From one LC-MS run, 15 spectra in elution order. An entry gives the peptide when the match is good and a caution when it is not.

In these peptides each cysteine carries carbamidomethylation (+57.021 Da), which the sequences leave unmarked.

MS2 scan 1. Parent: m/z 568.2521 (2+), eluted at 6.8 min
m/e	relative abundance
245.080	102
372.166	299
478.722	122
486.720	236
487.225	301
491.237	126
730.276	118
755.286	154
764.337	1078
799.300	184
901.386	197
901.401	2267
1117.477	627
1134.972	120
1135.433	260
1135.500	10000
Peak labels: 1135.500 is precursor+ | 901.401 is y8+ | 764.337 is y7+ | 372.166 is b3+ | 486.720 is y9++ | 799.300 is b7-H2O+ | 730.276 is b6+
Suggested sequence: YAHDENSTAK (0.90)

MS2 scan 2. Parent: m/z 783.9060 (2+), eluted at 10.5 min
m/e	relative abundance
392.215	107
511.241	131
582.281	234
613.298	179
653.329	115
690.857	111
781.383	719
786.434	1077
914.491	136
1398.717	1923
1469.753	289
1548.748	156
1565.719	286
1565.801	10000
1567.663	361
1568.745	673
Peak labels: 1398.717 is y15+ | 786.434 is y8+ | 781.383 is b9+ | 1469.753 is y16+ | 582.281 is b7+ | 914.491 is y9+ | 653.329 is b8+ | 690.857 is y15-H2O++ | 392.215 is y4+
Suggested sequence: PAPASSAAQPPLSSSAK (0.90)

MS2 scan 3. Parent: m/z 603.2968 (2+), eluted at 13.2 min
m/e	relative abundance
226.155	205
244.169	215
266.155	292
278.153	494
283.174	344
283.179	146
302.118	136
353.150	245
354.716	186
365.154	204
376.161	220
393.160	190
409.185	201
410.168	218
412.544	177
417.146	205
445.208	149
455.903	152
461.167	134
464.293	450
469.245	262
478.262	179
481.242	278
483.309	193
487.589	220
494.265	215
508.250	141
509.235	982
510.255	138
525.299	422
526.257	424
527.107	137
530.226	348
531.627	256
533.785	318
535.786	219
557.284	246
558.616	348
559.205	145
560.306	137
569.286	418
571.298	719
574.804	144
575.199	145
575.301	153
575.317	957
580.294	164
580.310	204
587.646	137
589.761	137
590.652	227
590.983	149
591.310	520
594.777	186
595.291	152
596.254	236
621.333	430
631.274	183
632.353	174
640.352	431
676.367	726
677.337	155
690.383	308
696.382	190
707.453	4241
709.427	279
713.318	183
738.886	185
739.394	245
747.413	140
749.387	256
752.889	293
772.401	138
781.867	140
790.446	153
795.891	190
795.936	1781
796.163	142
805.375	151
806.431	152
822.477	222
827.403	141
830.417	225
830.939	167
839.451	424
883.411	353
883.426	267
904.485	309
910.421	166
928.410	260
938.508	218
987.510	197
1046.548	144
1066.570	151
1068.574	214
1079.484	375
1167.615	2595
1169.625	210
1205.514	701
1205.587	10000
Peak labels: 1205.587 is precursor+ | 575.317 is y5+ | 676.367 is y6+ | 571.298 is precursor-CH4SO++ | 278.153 is y2+ | 526.257 is y9++ | 530.226 is b5+ | 904.485 is y8+ | 417.146 is b4+ | 987.510 is y9-CH4SO+ | 594.777 is precursor-NH3++ | 631.274 is b6+ | 478.262 is y4+ | 910.421 is b9-H2O+ | 302.118 is b3+
Suggested sequence: PGM(+15.99)DITPTVMK (0.75); or none of these (0.25)

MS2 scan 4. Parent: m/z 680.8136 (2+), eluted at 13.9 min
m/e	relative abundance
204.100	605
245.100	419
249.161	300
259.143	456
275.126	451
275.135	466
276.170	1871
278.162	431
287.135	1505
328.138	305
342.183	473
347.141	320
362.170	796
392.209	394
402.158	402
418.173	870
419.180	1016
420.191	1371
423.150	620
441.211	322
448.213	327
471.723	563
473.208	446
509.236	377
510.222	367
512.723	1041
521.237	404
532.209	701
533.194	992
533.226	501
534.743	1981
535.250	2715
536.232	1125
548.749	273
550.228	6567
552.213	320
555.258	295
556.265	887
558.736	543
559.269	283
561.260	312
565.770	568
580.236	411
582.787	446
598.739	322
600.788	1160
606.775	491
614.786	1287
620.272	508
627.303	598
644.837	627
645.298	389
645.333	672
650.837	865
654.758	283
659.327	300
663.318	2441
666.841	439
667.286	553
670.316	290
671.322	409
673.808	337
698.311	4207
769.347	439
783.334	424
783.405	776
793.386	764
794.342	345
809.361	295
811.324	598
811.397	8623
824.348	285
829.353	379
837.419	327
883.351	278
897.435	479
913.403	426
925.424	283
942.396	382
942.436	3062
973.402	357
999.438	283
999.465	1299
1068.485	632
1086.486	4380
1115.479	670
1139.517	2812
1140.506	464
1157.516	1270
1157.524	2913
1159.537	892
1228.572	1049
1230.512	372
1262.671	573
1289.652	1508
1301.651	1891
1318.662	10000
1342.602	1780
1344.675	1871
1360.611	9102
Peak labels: 1360.611 is precursor+ | 811.397 is b7+ | 550.228 is y6+ | 1086.486 is b10+ | 698.311 is b6+ | 942.436 is b8+ | 1157.524 is b11+ | 1139.517 is b11-H2O+ | 535.250 is b5+ | 663.318 is y7+ | 534.743 is b10-H2O++ | 276.170 is b2+ | 287.135 is int. GSAA | 999.465 is b9+ | 614.786 is b12++ | 1228.572 is b12+ | 533.194 is y6-NH3+ | 362.170 is y4+ | 783.405 is a7+ | 793.386 is b7-H2O+ | 532.209 is y6-H2O+ | 1068.485 is b10-H2O+ | 423.150 is int. GDSY | 204.100 is y2+ | 471.723 is b8++ | 275.135 is y3+ | 1140.506 is b11-NH3+ | 259.143 is b2-NH3+ | 913.403 is y9+ | 402.158 is y5-NH3+ | 645.298 is y7-H2O+ | 448.213 is b4+ | 809.361 is y8-NH3+ | 670.316 is a6+ | 925.424 is b8-NH3+
Suggested sequence: FKGDSYIMGSAAN (0.99)

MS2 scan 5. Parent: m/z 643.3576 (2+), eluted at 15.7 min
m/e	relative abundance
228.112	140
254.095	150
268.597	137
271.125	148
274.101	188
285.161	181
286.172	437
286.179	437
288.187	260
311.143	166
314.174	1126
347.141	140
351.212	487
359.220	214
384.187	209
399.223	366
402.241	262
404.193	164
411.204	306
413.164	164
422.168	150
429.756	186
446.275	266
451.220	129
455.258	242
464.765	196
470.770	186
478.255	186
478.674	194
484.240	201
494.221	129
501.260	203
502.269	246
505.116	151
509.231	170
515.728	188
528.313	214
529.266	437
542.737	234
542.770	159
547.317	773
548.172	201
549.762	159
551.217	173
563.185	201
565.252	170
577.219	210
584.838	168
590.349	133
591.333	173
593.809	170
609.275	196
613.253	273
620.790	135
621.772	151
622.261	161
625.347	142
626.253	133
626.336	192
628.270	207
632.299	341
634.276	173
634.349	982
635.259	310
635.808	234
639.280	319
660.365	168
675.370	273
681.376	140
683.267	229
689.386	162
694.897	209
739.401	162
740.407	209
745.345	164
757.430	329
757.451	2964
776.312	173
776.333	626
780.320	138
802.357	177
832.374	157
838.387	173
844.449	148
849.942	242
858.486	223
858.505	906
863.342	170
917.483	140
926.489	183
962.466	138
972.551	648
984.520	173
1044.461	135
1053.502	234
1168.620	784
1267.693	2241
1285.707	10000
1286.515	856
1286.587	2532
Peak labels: 1285.707 is precursor+ | 757.451 is y7+ | 314.174 is b3+ | 634.349 is precursor-H2O++ | 858.505 is y8+ | 1168.620 is y11-H2O+ | 547.317 is y5+ | 972.551 is y9+ | 286.179 is a3+ | 529.266 is b5+ | 446.275 is y4+ | 429.756 is y8++ | 478.255 is y9-NH3++ | 739.401 is b7+
Suggested sequence: VN(+0.98)VNTPITITGR (0.50); or none of these (0.50)

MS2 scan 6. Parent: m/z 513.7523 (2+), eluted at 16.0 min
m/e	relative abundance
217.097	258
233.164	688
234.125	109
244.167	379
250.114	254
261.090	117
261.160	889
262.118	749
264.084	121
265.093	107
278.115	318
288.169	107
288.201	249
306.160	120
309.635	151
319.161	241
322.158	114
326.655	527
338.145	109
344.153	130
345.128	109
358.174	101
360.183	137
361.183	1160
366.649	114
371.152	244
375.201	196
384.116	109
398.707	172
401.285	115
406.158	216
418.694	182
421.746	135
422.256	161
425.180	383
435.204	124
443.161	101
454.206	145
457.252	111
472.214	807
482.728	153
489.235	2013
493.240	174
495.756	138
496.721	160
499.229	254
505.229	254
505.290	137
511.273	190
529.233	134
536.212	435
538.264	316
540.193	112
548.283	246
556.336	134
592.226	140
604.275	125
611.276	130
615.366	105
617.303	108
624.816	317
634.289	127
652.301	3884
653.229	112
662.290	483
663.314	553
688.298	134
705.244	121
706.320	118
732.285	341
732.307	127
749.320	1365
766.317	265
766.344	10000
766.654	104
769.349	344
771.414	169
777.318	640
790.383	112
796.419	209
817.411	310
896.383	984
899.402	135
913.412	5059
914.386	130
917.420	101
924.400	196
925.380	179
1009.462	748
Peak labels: 766.344 is y6+ | 913.412 is y7+ | 652.301 is y5+ | 489.235 is y4+ | 749.320 is y6-NH3+ | 361.183 is y3+ | 896.383 is y7-NH3+ | 261.160 is b2+ | 472.214 is y4-NH3+ | 262.118 is int. FN | 233.164 is a2+ | 326.655 is y5++ | 425.180 is int. FNY | 278.115 is int. NY | 538.264 is b4+ | 375.201 is b3+ | 344.153 is y3-NH3+ | 634.289 is y5-H2O+ | 706.320 is b6-NH3+ | 234.125 is int. FN-CO | 358.174 is b3-NH3+
Suggested sequence: IFNYQGER (0.99)

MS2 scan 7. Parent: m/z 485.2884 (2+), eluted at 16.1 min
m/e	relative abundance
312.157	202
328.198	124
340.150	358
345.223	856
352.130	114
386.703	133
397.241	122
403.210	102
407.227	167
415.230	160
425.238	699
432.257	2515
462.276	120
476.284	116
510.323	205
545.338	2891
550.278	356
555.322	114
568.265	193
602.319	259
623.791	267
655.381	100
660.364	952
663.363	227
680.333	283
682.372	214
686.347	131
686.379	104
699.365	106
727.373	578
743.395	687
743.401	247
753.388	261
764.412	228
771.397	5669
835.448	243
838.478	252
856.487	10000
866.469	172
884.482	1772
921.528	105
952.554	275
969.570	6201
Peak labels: 856.487 is y8+ | 969.570 is precursor+ | 545.338 is y5+ | 432.257 is y4+ | 660.364 is y6+ | 345.223 is y3+ | 425.238 is b4+ | 838.478 is y8-H2O+ | 743.401 is y7+ | 682.372 is b7+ | 407.227 is b4-H2O+ | 415.230 is y4-NH3+ | 328.198 is y3-NH3+ | 397.241 is a4+ | 476.284 is precursor-H2O++
Suggested sequence: ILT(-18.01)DISGIR (0.85); or none of these (0.15)

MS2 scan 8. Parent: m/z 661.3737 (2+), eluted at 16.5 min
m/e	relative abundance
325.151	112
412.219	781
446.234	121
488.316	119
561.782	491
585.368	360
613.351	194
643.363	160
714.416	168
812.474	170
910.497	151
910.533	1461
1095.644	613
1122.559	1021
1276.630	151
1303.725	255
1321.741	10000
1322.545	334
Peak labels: 1321.741 is precursor+ | 910.533 is y8+ | 412.219 is b4+ | 1095.644 is y10+ | 585.368 is y5+ | 714.416 is y6+ | 488.316 is y4+
Suggested sequence: PEGKPVEPTLVR (0.90)

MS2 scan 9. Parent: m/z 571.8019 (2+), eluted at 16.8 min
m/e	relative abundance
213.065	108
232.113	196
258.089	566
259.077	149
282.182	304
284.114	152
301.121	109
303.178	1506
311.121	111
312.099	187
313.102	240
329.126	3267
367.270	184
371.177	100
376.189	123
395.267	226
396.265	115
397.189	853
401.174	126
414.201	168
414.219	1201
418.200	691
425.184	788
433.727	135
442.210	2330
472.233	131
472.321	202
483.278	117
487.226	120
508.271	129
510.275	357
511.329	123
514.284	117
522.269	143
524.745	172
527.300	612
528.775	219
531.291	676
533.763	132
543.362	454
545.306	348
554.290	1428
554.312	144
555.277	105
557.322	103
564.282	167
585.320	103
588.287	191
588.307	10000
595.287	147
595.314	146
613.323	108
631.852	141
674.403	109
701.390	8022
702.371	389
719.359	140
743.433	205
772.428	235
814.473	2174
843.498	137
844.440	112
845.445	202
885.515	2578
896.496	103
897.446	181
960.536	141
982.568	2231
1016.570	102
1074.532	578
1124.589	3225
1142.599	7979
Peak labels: 588.307 is y6+ | 701.390 is y7+ | 1142.599 is precursor+ | 329.126 is b3+ | 885.515 is y9+ | 442.210 is b4+ | 982.568 is y10+ | 814.473 is y8+ | 303.178 is y3+ | 414.219 is a4+ | 418.200 is y4+ | 531.291 is y5+ | 258.089 is b2+ | 282.182 is int. PAL | 897.446 is b9+ | 401.174 is y4-NH3+ | 483.278 is y10-NH3++
Suggested sequence: CPALIGLDGAR (0.99)

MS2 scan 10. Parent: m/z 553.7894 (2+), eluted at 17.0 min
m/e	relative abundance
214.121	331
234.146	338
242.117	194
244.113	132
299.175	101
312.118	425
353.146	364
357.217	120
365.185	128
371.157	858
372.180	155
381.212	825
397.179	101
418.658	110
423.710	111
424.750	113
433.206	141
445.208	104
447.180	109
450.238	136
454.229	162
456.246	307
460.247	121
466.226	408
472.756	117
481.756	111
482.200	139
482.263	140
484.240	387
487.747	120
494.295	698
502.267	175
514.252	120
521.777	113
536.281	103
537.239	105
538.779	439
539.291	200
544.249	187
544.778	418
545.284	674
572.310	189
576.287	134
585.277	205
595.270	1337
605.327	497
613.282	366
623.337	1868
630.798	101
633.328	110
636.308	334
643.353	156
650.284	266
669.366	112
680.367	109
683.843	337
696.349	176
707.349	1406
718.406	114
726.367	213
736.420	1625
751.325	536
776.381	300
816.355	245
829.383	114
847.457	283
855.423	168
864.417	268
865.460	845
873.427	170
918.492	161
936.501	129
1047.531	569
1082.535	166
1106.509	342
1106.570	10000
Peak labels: 1106.570 is precursor+ | 623.337 is y5+ | 736.420 is y6+ | 595.270 is b6-H2O+ | 371.157 is b4+ | 865.460 is y7+ | 381.212 is y3+ | 494.295 is y4+ | 545.284 is precursor-NH3++ | 605.327 is y5-H2O+ | 544.778 is precursor-H2O++ | 466.226 is b5-H2O+ | 484.240 is b5+ | 613.282 is b6+ | 353.146 is b4-H2O+ | 234.146 is y2+ | 214.121 is a3+ | 456.246 is a5+ | 847.457 is y7-H2O+ | 726.367 is b7+ | 242.117 is b3+ | 873.427 is b8+ | 855.423 is b8-H2O+ | 918.492 is y8-H2O+ | 936.501 is y8+ | 460.247 is y8-NH3++ | 718.406 is y6-H2O+
Suggested sequence: ST(-18.01)AEIEIFSK (0.50); or S(-18.01)TAEIEIFSK (0.40)
Same sequence; the site is what is uncertain.

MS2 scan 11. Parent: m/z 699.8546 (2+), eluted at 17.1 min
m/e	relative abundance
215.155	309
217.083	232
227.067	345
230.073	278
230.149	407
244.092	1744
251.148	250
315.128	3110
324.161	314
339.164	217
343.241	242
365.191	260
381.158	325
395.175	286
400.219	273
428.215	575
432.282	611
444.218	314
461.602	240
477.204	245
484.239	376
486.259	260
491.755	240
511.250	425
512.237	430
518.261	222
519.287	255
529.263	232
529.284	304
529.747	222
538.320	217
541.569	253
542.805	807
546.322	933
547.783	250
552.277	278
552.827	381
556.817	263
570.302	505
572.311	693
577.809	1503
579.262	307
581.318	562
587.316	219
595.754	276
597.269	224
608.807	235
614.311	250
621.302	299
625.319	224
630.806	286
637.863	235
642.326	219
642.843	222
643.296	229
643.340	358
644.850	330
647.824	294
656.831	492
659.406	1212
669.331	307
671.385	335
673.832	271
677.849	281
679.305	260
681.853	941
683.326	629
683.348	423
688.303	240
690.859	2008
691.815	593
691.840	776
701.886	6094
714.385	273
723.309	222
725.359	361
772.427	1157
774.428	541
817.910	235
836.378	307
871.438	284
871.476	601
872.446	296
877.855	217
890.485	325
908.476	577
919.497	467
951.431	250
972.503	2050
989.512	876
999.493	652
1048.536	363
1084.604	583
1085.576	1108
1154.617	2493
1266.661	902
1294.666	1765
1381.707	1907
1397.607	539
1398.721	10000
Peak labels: nothing assigned
Suggested sequence: no peptide assigned

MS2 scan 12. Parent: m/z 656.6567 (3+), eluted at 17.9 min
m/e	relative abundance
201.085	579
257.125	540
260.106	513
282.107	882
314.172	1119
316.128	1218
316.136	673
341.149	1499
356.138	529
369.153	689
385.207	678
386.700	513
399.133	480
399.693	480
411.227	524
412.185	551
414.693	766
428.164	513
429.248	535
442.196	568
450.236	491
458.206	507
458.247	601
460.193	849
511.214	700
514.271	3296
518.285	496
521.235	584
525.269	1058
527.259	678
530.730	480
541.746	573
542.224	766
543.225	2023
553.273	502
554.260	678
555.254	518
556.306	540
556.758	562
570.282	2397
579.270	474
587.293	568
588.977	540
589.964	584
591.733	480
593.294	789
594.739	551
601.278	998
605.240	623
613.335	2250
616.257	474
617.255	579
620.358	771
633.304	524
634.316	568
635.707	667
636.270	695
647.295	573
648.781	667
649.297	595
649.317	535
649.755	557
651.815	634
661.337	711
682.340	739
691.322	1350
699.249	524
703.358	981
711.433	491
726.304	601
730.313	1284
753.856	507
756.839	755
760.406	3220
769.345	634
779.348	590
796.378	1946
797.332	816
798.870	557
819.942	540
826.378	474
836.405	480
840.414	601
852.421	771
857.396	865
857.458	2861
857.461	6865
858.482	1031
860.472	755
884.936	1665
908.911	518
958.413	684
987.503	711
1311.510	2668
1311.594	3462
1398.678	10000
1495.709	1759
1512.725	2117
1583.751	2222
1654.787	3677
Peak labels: 1398.678 is y11+ | 857.461 is y7+ | 1654.787 is y14+ | 760.406 is y6+ | 570.282 is b6+ | 1583.751 is y13+ | 1512.725 is y12+ | 796.378 is b8+ | 1495.709 is y12-NH3+ | 691.322 is y11-NH3++ | 314.172 is b3+ | 542.224 is int. PEWE | 661.337 is y5+ | 385.207 is b4+ | 779.348 is b8-NH3+ | 589.964 is y15+++ | 201.085 is b2+ | 257.125 is int. AAN | 649.317 is b7-H2O+
Suggested sequence: AELAANPEWEPVVQMQR (0.75); or none of these (0.25)

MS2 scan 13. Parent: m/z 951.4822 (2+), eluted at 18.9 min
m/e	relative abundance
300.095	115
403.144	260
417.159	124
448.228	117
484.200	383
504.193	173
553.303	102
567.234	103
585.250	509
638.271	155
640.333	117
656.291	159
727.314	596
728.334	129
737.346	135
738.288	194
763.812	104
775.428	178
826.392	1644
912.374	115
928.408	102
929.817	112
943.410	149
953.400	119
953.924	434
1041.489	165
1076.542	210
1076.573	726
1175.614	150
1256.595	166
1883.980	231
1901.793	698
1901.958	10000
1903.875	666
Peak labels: 1901.958 is precursor+ | 826.392 is b9+ | 1076.573 is y10+ | 727.314 is b8+ | 585.250 is b6+ | 484.200 is b5+ | 775.428 is y7+ | 656.291 is b7+ | 638.271 is b7-H2O+ | 417.159 is int. EGET | 567.234 is b6-H2O+
Suggested sequence: PAEGETAAVPGFTGTVELR (0.90)

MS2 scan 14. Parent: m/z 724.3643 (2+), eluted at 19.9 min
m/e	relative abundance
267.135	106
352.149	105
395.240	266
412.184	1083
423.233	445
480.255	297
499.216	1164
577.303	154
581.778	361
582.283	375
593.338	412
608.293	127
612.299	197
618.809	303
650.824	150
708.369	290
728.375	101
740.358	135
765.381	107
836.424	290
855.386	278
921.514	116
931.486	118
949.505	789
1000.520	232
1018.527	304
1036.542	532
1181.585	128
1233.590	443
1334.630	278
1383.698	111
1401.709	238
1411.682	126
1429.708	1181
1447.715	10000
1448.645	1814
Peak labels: 1447.715 is precursor+ | 499.216 is y4-H2O+ | 412.184 is y3-H2O+ | 423.233 is b4+ | 1233.590 is y12+ | 593.338 is b6+ | 582.283 is y11++ M+1 | 581.778 is y11++ | 1018.527 is b11+ | 480.255 is b5+ | 855.386 is y8+ | 1334.630 is y13+ | 395.240 is a4+ | 1000.520 is b11-H2O+ | 612.299 is y5-H2O+ | 740.358 is y7-H2O+ | 1181.585 is b12+ | 608.293 is y12-H2O++ | 267.135 is y2+ | 352.149 is int. SYT
Suggested sequence: LTAHGIN(-17.03)GALSYTF (0.75); or none of these (0.25)

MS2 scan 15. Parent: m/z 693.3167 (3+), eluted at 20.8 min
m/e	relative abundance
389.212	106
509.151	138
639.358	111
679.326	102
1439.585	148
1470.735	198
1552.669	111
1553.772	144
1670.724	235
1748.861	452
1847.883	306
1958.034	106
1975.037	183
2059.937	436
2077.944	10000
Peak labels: 2077.944 is precursor+ | 1847.883 is y16+ | 1470.735 is y13+ | 1439.585 is b13+ | 509.151 is b4+ | 639.358 is y5+ | 1552.669 is b14+ | 389.212 is y3+ | 679.326 is y12++
Suggested sequence: DDYDVLIAPDGNILHVDR, carrying a calcium ion in place of two protons (+37.947 Da) at an undetermined site (0.40); or none of these (0.60)

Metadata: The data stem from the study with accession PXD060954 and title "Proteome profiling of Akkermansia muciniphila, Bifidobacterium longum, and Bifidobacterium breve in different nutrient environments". The sample was obtained from Akkermansia muciniphila ATCC BAA-835. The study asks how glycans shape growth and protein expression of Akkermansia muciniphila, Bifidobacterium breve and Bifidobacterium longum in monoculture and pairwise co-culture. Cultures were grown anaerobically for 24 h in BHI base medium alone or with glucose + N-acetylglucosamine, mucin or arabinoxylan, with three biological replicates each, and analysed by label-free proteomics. Sample conditions: strain: ATCC BAA-835; treatment: monoculture; medium: BHI base medium; material: cell pellet; time: 24 h. Digestion was done with trypsin. Mass spectrometer: timsTOF Pro.